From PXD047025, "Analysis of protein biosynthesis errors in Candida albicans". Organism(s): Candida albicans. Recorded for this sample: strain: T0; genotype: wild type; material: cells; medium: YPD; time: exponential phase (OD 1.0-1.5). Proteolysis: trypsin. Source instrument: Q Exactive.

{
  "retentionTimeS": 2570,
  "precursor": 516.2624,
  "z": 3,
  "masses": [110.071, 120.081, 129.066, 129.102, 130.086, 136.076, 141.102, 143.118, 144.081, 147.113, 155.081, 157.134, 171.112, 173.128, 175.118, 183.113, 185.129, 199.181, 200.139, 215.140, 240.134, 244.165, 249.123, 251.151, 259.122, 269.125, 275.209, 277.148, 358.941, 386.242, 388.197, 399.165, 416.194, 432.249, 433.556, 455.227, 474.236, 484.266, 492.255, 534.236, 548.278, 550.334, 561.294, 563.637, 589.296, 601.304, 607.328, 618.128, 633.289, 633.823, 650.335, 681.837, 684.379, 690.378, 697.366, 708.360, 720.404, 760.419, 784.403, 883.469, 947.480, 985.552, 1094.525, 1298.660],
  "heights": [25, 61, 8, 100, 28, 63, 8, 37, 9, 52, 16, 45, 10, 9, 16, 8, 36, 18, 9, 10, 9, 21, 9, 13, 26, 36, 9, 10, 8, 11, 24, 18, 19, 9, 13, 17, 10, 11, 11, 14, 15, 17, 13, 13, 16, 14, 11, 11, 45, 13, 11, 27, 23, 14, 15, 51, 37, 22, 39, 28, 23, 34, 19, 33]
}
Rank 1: LAPGNFYSM(ox)FQKK
Confidence: 99%
Next best: none
Modified residues: oxidation on M9 | Molecular formula: C72H107N17O19S | Theoretical neutral mass: 1545.7650 Da | Precursor error: +0.2 ppm | Matched intensity: 50% | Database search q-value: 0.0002 | Taxon: Candida albicans | Observed mass: 1545.765 Da | Residues whose order the peaks leave open: L1-A2, P3-N5, F10-Q11
Peak assignments: 147.113 -> y1, 275.209 -> y2, 550.334 -> y4, 697.366 -> y5, 784.403 -> y6, 947.480 -> y7, 474.236 -> y7^2, 1094.525 -> y8, 681.837 -> y11^2, 185.129 -> b2, 129.102 -> y1-H2O, 130.086 -> y1-NH3, 386.242 -> y3-NH3, 720.404 -> y6-CH4SO, 883.469 -> y7-CH4SO, 1298.660 -> y11-CH4SO, 157.134 -> a2, 269.125 -> internal PGN, 416.194 -> internal PGNF, 120.081 -> imm F, 136.076 -> imm Y